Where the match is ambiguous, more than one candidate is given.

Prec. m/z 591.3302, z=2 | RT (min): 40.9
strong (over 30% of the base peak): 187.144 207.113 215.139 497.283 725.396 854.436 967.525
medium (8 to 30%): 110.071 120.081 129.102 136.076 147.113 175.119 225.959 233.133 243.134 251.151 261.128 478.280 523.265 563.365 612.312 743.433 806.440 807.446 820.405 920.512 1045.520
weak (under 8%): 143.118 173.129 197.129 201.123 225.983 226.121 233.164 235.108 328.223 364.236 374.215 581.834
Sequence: TLIELDPAGPR - 99%
Modifications: none; Molecular formula: C52H88N14O17; Precursor mass error: +0.6 ppm; Order not shown by the fragments: T1-L2, P7-P10
Annotation: {"175.12": "y1", "187.14": "a2", "197.13": "b2-H2O", "215.14": "b2", "226.12": "internal PAG", "243.13": "internal IE", "328.22": "b3", "497.28": "y5", "612.31": "y6", "725.40": "y7", "854.44": "y8", "967.53": "y9"}

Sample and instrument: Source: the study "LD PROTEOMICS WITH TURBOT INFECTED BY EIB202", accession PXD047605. Sample organism: Scophthalmus maximus. Sample conditions: material: liver lipid droplets; time: 48 hours post-injection; treatment: PBS injection (control). The peptides come from proteins digested with trypsin. Spectra were acquired by HCD fragmentation; the instrument was Q Exactive HF.